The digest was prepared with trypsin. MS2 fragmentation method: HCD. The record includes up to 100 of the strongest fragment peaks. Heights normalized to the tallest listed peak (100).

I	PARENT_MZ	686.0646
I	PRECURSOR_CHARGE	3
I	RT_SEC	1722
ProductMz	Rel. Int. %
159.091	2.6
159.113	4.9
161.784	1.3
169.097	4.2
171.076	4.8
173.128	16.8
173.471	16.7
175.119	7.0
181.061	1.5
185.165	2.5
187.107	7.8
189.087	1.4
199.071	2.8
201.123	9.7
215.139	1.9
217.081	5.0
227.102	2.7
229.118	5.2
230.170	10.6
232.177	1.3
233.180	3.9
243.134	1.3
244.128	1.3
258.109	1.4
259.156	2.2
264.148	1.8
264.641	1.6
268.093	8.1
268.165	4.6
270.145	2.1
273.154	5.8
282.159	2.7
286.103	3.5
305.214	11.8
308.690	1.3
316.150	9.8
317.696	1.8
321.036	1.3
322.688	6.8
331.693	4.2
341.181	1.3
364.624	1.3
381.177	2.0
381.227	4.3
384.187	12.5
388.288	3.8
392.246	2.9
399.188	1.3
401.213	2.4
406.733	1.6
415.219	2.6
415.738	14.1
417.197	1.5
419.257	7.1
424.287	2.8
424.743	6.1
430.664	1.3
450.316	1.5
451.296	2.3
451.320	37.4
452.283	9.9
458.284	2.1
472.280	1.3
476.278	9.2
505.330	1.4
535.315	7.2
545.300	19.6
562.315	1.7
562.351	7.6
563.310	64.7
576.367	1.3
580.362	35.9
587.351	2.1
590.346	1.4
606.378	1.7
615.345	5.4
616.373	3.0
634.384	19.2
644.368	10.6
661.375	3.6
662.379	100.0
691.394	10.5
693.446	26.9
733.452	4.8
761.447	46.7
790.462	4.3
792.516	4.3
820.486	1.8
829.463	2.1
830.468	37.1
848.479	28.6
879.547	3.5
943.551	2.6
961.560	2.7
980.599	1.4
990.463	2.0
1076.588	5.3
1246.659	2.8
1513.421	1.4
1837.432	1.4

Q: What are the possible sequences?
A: [iTRAQ8plex]-NGSVVSIDTSVLEK[iTRAQ8plex]
Match probability: 0.99

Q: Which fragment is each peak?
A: 159.11 -> SV-CO internal, 169.10 -> SV-H2O internal, 171.08 -> TS-H2O internal, 173.13 -> SI-CO internal, 187.11 -> SV internal, 189.09 -> TS internal, 199.07 -> DT-H2O internal, 201.12 -> SI internal, 215.14 -> LE-CO internal, 217.08 -> DT internal, 229.12 -> ID internal, 243.13 -> LE internal, 244.13 -> GSV internal, 305.21 -> tag ion, 316.15 -> SID internal, 415.22 -> VSID internal, 417.20 -> SIDT internal, 419.26 -> b1, 451.32 -> y1, 476.28 -> b2, 535.32 -> a3, 545.30 -> b3-H2O, 562.35 -> y2-H2O, 563.31 -> b3, 580.36 -> y2, 634.38 -> a4, 644.37 -> b4-H2O, 662.38 -> b4, 693.45 -> y3, 733.45 -> a5, 761.45 -> b5, 792.52 -> y4, 820.49 -> a6, 830.47 -> b6-H2O, 848.48 -> b6, 879.55 -> y5, 943.55 -> b7-H2O, 961.56 -> b7, 980.60 -> y6, 1076.59 -> b8, 1246.66 -> b10-H2O

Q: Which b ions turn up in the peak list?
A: b1, b2, b3, b4, b5, b6, b7 and b8.

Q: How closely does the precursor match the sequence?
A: By calculation the m/z is 686.0630, which means an error of +2.3 ppm.